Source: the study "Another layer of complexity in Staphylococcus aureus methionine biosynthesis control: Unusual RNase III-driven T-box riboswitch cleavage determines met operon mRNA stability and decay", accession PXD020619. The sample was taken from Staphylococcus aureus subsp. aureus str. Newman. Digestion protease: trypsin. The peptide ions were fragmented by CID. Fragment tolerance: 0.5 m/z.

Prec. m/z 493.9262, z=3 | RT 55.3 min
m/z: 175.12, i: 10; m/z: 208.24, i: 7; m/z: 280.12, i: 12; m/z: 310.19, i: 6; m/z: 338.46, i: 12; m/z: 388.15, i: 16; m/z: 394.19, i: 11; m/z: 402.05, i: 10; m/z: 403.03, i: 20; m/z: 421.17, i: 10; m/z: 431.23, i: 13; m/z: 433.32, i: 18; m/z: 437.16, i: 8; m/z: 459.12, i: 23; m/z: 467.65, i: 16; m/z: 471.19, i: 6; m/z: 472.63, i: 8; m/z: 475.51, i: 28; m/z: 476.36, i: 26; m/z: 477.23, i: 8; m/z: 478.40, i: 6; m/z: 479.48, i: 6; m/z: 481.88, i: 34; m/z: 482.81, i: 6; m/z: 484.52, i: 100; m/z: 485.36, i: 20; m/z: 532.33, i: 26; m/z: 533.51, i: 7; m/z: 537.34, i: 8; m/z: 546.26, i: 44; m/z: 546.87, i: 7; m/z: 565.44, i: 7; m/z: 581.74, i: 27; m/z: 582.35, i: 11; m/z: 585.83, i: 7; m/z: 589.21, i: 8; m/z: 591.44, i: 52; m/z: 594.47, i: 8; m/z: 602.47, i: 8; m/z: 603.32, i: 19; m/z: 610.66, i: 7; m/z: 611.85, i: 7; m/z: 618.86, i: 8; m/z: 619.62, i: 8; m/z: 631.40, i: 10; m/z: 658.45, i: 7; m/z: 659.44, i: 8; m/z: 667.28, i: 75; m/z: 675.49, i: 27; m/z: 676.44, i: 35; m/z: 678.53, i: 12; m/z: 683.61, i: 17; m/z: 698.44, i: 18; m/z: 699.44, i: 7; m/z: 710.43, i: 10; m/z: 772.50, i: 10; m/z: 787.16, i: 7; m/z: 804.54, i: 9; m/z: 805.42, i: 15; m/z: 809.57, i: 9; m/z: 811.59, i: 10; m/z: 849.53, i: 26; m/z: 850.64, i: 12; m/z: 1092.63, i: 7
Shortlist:
#1 RLYIEEGC[Carbamidomethyl]AIQK (0.99)
PTMs: carbamidomethylation on C8
Molecular formula: C64H106N18O20S
Calculated monoisotopic mass: 1478.7551 Da
Precursor mass error: +1.1 ppm
Explained intensity: 31%
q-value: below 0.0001
Protein: Succinate--CoA ligase [ADP-forming] subunit beta (sucC, A6QGE5)
Position in protein: 95-106
Measured neutral mass: 1478.757 Da
Marked peaks: y3 at 388.15, y5^2 at 310.19, y6 at 676.44, y7 at 805.42, y8^2 at 467.65, b3 at 433.32, b4 at 546.26, b5 at 675.49, b6 at 804.54, b7^2 at 431.23, b9 at 1092.63, b9^2 at 546.87, b10^2 at 603.32, b11^2 at 667.28, b10-H2O^2 at 594.47, b5^2 or y6^2 at 338.46